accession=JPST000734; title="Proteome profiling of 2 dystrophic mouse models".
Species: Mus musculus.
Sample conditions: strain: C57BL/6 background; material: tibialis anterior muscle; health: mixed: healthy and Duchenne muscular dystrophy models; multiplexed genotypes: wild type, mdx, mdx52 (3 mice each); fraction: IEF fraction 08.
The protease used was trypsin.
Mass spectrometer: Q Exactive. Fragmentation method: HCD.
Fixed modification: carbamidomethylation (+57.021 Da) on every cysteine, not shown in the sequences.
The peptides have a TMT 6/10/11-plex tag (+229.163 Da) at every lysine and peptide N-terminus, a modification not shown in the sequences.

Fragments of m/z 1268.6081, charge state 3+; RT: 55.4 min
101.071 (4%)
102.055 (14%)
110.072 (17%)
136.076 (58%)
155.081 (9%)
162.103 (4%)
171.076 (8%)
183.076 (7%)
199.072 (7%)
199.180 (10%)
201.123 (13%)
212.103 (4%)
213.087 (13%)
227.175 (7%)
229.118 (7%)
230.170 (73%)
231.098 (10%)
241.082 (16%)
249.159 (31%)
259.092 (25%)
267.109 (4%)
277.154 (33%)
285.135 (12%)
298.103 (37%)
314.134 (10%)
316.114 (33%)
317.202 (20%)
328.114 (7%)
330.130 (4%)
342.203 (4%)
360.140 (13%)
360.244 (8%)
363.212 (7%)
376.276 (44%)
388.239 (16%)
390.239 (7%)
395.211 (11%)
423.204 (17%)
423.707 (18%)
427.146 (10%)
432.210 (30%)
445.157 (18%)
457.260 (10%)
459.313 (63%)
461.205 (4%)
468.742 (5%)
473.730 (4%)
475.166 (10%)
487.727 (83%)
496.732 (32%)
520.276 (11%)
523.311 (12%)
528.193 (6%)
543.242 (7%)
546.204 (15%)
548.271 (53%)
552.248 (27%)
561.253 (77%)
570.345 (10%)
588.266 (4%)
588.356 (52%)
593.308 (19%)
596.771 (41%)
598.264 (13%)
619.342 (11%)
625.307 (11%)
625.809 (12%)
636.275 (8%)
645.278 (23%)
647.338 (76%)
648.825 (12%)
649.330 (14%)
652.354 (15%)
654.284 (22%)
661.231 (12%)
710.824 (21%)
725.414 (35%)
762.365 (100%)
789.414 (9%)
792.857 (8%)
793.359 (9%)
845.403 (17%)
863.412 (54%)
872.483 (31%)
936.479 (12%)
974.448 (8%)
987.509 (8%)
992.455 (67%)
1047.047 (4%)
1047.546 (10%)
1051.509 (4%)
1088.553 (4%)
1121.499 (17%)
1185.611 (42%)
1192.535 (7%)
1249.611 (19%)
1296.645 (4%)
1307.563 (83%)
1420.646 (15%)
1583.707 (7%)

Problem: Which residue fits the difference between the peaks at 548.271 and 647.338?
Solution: Taking the difference yields 99.067, in agreement with valine (V), residue mass 99.068.

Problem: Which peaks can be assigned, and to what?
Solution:
m/z 101.071: imm. Q
m/z 102.055: imm. E
m/z 110.072: imm. H
m/z 136.076: imm. Y
m/z 230.170: whole tag
m/z 298.103: internal EAD-H2O
m/z 314.134: internal PTD
m/z 316.114: internal EAD
m/z 317.202: b1
m/z 330.130: internal EEA
m/z 342.203: internal LID
m/z 360.140: internal TEE
m/z 360.244: a2
m/z 363.212: y4-CH4SO++
m/z 376.276: y1
m/z 388.239: b2
m/z 390.239: internal IYL
m/z 395.211: y4++
m/z 445.157: internal EEAD
m/z 459.313: y2-CH4SO
m/z 461.205: internal PTDF
m/z 468.742: y5++
m/z 475.166: internal DTEE
m/z 520.276: a3
m/z 523.311: y2
m/z 548.271: b3
m/z 588.356: y3-CH4SO
m/z 593.308: y8-CH4SO++
m/z 598.264: internal PTDFH
m/z 619.342: a4
m/z 625.307: y8++
m/z 625.809: y8++ iso1
m/z 647.338: b4
m/z 652.354: y3
m/z 725.414: y4-CH4SO
m/z 762.365: b5
m/z 789.414: y4
m/z 845.403: b6-H2O
m/z 863.412: b6
m/z 872.483: y5-CH4SO
m/z 936.479: y5
m/z 974.448: b7-H2O
m/z 987.509: y6-CH4SO
m/z 992.455: b7
m/z 1051.509: y6
m/z 1088.553: y7-CH4SO
m/z 1121.499: b8
m/z 1185.611: y8-CH4SO
m/z 1192.535: b9
m/z 1249.611: y8
m/z 1307.563: b10
m/z 1420.646: b11
m/z 1583.707: b12

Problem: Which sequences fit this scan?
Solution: SACVDTEEADIYLLIDGSGSTQPTDFHEM[Oxidation]K
Chance of being right: 99%

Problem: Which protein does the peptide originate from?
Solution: Collagen alpha-6(VI) chain (Col6a6, Q8C6K9), residues 426 to 455.

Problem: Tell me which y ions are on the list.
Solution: y1, y2, y3, y4, y5, y6 and y8.

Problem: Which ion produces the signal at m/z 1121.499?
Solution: For m/z 1121.499, the assignment is b8: the first 8 residues (SACVDTEE), charge 1+.